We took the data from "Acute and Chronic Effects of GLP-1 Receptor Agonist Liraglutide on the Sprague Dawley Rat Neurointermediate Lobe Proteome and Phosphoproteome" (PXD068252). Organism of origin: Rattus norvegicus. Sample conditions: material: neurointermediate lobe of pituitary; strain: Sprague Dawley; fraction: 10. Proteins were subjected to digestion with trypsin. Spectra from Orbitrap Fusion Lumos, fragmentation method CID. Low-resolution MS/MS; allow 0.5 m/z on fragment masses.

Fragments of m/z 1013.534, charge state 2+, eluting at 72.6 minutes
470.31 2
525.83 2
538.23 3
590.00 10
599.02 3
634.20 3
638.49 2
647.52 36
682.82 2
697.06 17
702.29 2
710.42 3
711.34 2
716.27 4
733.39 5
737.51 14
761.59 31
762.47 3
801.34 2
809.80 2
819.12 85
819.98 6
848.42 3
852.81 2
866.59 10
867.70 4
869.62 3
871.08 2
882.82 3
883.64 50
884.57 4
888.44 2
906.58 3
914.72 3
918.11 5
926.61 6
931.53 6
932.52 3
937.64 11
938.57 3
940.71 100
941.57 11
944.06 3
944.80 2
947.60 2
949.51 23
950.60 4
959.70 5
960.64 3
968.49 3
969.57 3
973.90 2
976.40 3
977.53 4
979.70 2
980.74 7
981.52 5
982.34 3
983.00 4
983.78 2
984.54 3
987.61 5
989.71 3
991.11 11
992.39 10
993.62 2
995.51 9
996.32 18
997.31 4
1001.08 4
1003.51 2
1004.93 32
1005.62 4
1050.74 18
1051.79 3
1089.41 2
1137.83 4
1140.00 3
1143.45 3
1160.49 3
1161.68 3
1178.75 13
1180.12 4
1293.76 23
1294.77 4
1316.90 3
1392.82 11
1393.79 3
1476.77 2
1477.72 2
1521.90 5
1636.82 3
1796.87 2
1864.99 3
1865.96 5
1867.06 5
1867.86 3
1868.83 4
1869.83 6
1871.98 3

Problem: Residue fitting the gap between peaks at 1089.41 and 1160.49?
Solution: Spacing 71.08 -> alanine (A), residue mass 71.04.

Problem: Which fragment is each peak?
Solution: 940.71 is b11²⁺ | 819.12 is b9²⁺ | 883.64 is b10²⁺ | 647.52 is b6²⁺ | 1004.93 is precursor-H2O²⁺ | 761.59 is b8²⁺ | 1293.76 is b6 | 1050.74 is b4 | 697.06 is b7²⁺ | 737.51 is b1 | 1178.75 is b5 | 937.64 is b3 | 1392.82 is b7 | 866.59 is b2 | 733.39 is y6 | 1521.90 is b8 | 1294.77 is b6 M+1 | 716.27 is y6-NH3 | 867.70 is b2 M+1 | 976.40 is y8 | 1051.79 is b4 M+1 | 1393.79 is b7 M+1 | 938.57 is b3 M+1 | 634.20 is y5 | 1143.45 is y10-NH3 | 1160.49 is y10 | 1636.82 is b9 | 1089.41 is y9

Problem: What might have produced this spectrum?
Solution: [TMTpro]-K[TMTpro]EALQDVEDENQ, probability 99%

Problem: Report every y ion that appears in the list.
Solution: y5, y6, y8, y9 and y10.

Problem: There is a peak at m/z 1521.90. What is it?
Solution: The signal at m/z 1521.90 corresponds to b8, namely the first 8 residues (KEALQDVE), charge 1+.

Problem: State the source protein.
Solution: 14-3-3 protein epsilon (Ywhae, P62260), residues 244 to 255.

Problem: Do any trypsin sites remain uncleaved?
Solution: Uncut after K1; total 1.